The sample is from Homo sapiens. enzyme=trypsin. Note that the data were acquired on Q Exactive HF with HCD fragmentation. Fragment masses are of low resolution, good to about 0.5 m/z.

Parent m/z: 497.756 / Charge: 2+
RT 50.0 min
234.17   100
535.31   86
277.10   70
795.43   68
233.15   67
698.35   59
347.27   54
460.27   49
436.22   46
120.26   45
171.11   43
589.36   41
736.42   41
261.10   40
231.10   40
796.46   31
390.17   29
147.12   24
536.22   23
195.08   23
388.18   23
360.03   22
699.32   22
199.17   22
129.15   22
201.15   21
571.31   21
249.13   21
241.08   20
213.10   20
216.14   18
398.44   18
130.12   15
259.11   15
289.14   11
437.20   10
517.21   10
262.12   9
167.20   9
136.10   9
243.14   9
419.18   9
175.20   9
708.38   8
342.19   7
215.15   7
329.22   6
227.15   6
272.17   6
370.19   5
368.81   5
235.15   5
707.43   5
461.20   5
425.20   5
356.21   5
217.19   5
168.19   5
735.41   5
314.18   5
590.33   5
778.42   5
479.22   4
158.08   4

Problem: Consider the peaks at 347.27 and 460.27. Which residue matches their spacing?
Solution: gap=113.00; residue=leucine or isoleucine (L/I); residue mass=113.08

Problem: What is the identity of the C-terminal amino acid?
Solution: K (lysine).

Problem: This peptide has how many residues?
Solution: The peptide is 8 residues long.

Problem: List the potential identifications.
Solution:
1. EEFELLSK, probability 99%

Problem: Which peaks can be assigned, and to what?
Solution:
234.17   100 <y2>
535.31   86 <b4>
277.10   70 <none>
795.43   68 <none>
233.15   67 <none>
698.35   59 <none>
347.27   54 <y3>
460.27   49 <y4>
436.22   46 <none>
120.26   45 <immonium F>
171.11   43 <none>
589.36   41 <y5>
736.42   41 <y6>
261.10   40 <none>
231.10   40 <a2>
796.46   31 <none>
390.17   29 <none>
147.12   24 <y1>
536.22   23 <b4+i>
195.08   23 <none>
388.18   23 <b3-H2O>
360.03   22 <none>
699.32   22 <none>
199.17   22 <none>
129.15   22 <y1-H2O>
201.15   21 <none>
571.31   21 <y5-H2O>
249.13   21 <none>
241.08   20 <b2-H2O>
213.10   20 <none>
216.14   18 <y2-H2O>
398.44   18 <none>
130.12   15 <none>
259.11   15 <b2>
289.14   11 <none>
437.20   10 <none>
517.21   10 <b4-H2O>
262.12   9 <none>
167.20   9 <none>
136.10   9 <none>
243.14   9 <none>
419.18   9 <none>
175.20   9 <none>
708.38   8 <none>
342.19   7 <none>
215.15   7 <none>
329.22   6 <y3-H2O>
227.15   6 <none>
272.17   6 <none>
370.19   5 <none>
368.81   5 <y6²⁺>
235.15   5 <none>
707.43   5 <none>
461.20   5 <y4+i>
425.20   5 <none>
356.21   5 <none>
217.19   5 <none>
168.19   5 <none>
735.41   5 <none>
314.18   5 <none>
590.33   5 <y5+i>
778.42   5 <none>
479.22   4 <none>
158.08   4 <none>

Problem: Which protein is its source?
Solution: Trimethyllysine dioxygenase, mitochondrial (TMLHE, Q9NVH6), residues 287 to 294.

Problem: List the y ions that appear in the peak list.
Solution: y1, y2, y3, y4, y5 and y6.